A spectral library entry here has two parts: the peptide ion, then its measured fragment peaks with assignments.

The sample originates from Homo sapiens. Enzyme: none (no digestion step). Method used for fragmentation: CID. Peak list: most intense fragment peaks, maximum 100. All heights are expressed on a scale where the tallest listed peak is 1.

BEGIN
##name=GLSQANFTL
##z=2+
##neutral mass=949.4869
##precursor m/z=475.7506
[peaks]
(151.132 | 0.024)
(178.243 | 0.016)
(197.128 | 0.014)
(199.071 | 0.015)
(216.098 | 0.052)
(221.084 | 0.100)
(221.128 | 0.014)
(233.150 | 0.096) [y2]
(239.095 | 0.039)
(243.134 | 0.045)
(249.123 | 0.060)
(258.145 | 0.014) [b3]
(261.144 | 0.023)
(265.118 | 0.012)
(281.051 | 0.014)
(295.103 | 0.084)
(325.700 | 0.019)
(328.114 | 0.031)
(333.129 | 0.027)
(345.140 | 0.115)
(353.217 | 0.013)
(360.196 | 0.022)
(362.208 | 0.025) [y3-H2O]
(368.193 | 0.040) [b4-H2O]
(369.122 | 0.443)
(371.155 | 0.015)
(371.228 | 0.019)
(371.659 | 0.019)
(380.218 | 0.486) [y3]
(381.692 | 0.012)
(382.724 | 0.052)
(386.203 | 0.065) [b4]
(392.686 | 0.014)
(394.170 | 0.013)
(401.199 | 0.012)
(401.693 | 0.013)
(407.662 | 0.017)
(410.154 | 0.035)
(410.203 | 0.033)
(413.203 | 0.023)
(415.254 | 0.013)
(416.154 | 0.013)
(417.800 | 0.014)
(418.332 | 0.030)
(423.759 | 0.021)
(425.159 | 0.241)
(431.663 | 0.031)
(431.797 | 0.012)
(432.197 | 0.017)
(434.751 | 0.013)
(438.185 | 0.089)
(439.229 | 0.016) [b5-H2O]
(440.213 | 0.020) [b5-NH3]
(440.280 | 0.036)
(441.198 | 0.026)
(443.141 | 0.106)
(444.185 | 0.058)
(446.280 | 0.012)
(449.228 | 0.041)
(453.190 | 1.000)
(454.723 | 0.032)
(457.242 | 0.151) [b5]
(457.276 | 0.031)
(458.194 | 0.014)
(458.234 | 0.124)
(458.290 | 0.171)
(459.207 | 0.031)
(459.280 | 0.313)
(467.242 | 0.051) [parent-NH3²⁺]
(467.720 | 0.013)
(494.101 | 0.017)
(494.261 | 0.126) [y4]
(536.248 | 0.015)
(547.289 | 0.012) [y5-H2O]
(553.274 | 0.036) [b6-H2O]
(554.257 | 0.108) [b6-NH3]
(565.299 | 0.134) [y5]
(571.284 | 0.488) [b6]
(586.284 | 0.019)
(590.333 | 0.033)
(614.217 | 0.014)
(648.805 | 0.014)
(655.891 | 0.013)
(668.914 | 0.020)
(685.355 | 0.024)
(701.326 | 0.045) [b7-NH3]
(718.353 | 0.065) [b7]
(725.465 | 0.016)
(731.422 | 0.021)
(749.501 | 0.019)
(761.307 | 0.014)
(762.379 | 0.024) [y7-H2O]
(763.367 | 0.014) [y7-NH3]
(765.450 | 0.016)
(784.367 | 0.016)
(801.389 | 0.038) [b8-H2O]
(802.288 | 0.013)
(802.373 | 0.108) [b8-NH3]
(818.417 | 0.020)
(819.401 | 0.119) [b8]
END
Confidence: 99%